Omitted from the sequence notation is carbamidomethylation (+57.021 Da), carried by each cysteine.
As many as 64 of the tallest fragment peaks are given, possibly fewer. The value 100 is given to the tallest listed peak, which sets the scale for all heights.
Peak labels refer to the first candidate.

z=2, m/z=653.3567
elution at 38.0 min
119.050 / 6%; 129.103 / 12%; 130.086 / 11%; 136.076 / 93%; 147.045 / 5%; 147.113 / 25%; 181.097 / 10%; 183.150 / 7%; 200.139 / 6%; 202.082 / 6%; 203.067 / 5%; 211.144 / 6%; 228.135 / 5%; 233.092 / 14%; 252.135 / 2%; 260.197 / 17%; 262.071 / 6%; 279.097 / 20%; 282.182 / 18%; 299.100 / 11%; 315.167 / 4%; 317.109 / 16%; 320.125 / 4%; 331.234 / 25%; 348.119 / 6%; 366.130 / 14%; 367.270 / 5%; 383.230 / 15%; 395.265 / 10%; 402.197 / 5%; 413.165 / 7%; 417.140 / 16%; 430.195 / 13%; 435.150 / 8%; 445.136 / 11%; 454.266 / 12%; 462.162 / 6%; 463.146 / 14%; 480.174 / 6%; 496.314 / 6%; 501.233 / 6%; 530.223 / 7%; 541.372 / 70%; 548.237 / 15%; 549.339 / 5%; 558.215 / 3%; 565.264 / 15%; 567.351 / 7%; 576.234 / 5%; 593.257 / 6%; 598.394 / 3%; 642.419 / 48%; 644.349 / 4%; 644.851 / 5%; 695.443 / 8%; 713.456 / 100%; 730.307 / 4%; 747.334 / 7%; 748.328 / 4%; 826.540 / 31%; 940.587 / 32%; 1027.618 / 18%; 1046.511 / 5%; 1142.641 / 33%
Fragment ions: 147.11 is y1 +K | 260.20 is y2 +I | 331.23 is y3 +A | 541.37 is y5 +PI | 642.42 is y6 +T | 713.46 is y7 +A | 826.54 is y8 +L | 940.59 is y9 +N | 1027.62 is y10 +S | 1142.64 is y11 +N[Deamidated] | 279.10 is b2 +YN[Deamidated] | 366.13 is b3 +S | 480.17 is b4 +N | 593.26 is b5 +L | 1046.51 is b10 | 129.10 is y1-H2O | 130.09 is y1-NH3 | 695.44 is y7-H2O | 262.07 is b2-NH3 | 348.12 is b3-H2O | 462.16 is b4-H2O | 463.15 is b4-NH3 | 576.23 is b5-NH3 | 747.33 is b7-H2O | 565.26 is a5 | 644.35 is prec-H2O²⁺ | 183.15 is PI-CO internal | 200.14 is NL-CO internal | 202.08 is SN internal | 203.07 is N[Deamidated]S internal | 211.14 is PI internal | 228.14 is NL internal | 282.18 is PIA internal | 299.10 is N[Deamidated]SN-H2O internal | 315.17 is SNL internal | 317.11 is N[Deamidated]SN internal | 383.23 is LATP internal | 395.27 is PIAI internal | 430.20 is N[Deamidated]SNL internal | 136.08 is imm Y | 644.85 is prec-H2O²⁺ 13C
Suggested sequence: YN[Deamidated]SNLATPIAIK - 99%
Chemical formula: C59H96N14O19
Calculated monoisotopic mass: 1304.6976 Da
Precursor mass error: +0.9 ppm
Source protein: Spindle and kinetochore-associated protein 3 (SKA3, Q8IX90)
Taxon: Homo sapiens
Neutral mass: 1304.699 Da
Residues whose order the peaks leave open: P8-I9

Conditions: The sample originates from Homo sapiens. Proteolysis was carried out with trypsin. Fragmentation technique: HCD.